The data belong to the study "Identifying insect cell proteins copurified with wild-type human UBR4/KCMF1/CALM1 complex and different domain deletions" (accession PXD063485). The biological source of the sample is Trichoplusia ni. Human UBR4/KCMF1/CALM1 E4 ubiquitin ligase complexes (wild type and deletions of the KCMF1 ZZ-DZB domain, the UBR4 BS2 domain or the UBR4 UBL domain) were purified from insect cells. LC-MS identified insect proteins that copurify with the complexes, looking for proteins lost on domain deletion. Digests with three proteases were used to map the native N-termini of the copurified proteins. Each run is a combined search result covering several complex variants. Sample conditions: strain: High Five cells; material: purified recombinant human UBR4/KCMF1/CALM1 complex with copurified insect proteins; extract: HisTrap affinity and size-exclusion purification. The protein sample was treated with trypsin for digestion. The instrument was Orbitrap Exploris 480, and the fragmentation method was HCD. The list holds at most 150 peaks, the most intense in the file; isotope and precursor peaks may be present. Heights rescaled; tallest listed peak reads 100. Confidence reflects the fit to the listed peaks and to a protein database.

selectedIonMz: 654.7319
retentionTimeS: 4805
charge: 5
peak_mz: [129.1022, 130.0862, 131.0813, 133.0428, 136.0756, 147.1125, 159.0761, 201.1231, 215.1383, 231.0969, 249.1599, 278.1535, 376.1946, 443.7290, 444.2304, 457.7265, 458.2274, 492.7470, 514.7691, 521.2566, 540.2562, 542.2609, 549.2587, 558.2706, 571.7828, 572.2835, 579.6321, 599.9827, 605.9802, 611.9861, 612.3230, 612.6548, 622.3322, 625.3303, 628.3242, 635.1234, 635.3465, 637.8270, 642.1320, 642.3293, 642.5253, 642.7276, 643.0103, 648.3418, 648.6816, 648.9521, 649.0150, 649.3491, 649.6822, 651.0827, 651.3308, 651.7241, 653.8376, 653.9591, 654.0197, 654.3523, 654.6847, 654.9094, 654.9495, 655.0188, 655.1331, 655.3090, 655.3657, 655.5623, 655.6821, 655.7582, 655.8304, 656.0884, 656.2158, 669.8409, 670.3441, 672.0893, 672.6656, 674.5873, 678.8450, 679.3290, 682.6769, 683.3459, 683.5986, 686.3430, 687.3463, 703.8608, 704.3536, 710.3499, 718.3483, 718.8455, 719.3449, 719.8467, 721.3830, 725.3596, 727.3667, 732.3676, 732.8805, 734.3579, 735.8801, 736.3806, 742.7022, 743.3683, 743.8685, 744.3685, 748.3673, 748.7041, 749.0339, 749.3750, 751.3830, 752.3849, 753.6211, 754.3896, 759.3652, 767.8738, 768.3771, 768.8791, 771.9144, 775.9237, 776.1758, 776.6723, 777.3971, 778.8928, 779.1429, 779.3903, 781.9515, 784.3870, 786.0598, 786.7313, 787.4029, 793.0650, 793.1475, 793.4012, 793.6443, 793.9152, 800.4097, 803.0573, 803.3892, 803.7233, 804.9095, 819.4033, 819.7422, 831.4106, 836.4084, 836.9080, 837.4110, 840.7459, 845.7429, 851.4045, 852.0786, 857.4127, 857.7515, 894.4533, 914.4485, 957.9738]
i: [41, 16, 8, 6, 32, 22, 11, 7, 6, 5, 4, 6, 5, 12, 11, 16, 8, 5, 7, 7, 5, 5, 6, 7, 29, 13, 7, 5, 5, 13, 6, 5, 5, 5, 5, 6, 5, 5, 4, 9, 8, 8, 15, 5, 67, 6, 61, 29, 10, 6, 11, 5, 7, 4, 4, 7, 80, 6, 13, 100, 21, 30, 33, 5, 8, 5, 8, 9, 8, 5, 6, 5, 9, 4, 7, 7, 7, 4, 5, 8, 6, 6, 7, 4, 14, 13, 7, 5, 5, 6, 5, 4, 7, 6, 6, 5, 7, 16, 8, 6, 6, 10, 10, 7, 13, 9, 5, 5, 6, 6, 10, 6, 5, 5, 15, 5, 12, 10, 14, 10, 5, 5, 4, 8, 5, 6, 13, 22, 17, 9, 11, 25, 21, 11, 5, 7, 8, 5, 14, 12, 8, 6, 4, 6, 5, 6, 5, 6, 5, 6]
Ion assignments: y1 +K at 147.1125 | y2 +M at 278.1535 | y4 +TY at 542.2609 | y5 +H at 679.3290 | y12^2 at 718.3483 | y13^2 +V at 767.8738 | y14^2 +H at 836.4084 | y19^3 at 748.3673 | y20^3 +I at 786.0598 | b2 +TG at 159.0761 | b7 at 751.3830 | b7^2 at 376.1946 | b8 +Y at 914.4485 | b8^2 at 457.7265 | b10^2 +ID at 571.7828 | b11^2 +I at 628.3242 | b12^2 +T at 678.8450 | b13^2 +E at 743.3683 | b22^3 at 831.4106 | y1-18 at 129.1022 | y1-17 at 130.0862 | y12-64^2 at 686.3430 | y13-64^2 at 735.8801 | y13-17^2 at 759.3652 | b7-17 at 734.3579 | b12-18^2 at 669.8409 | a2 at 131.0813 | precursor-17^5 at 651.3308 | imm. Y at 136.0756 | b8^2+i at 458.2274 | b10^2+i at 572.2835 | b12-18^2+i at 670.3441 | y12^2+i at 718.8455 | y12^2+2i at 719.3449 | y12^2+3i at 719.8467 | y13-64^2+i at 736.3806 | b13^2+i at 743.8685 | b13^2+2i at 744.3685 | y19^3+i at 748.7041 | y19^3+2i at 749.0339 | y19^3+3i at 749.3750 | b7+i at 752.3849 | y13^2+i at 768.3771 | y13^2+2i at 768.8791 | y14^2+i at 836.9080 | y14^2+2i at 837.4110
Suggested sequence: TGGELRHYIDITELHVPRAGM[Oxidation]EVHTYMK - 98%
Modified residues: oxidation on M21; Elemental formula: C143H225N41O43S2; Monoisotopic mass: 3268.6121 Da; Mass error: +3.4 ppm; Matched intensity: 30%; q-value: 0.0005; Species: Trichoplusia ni; Neutral mass: 3268.623 Da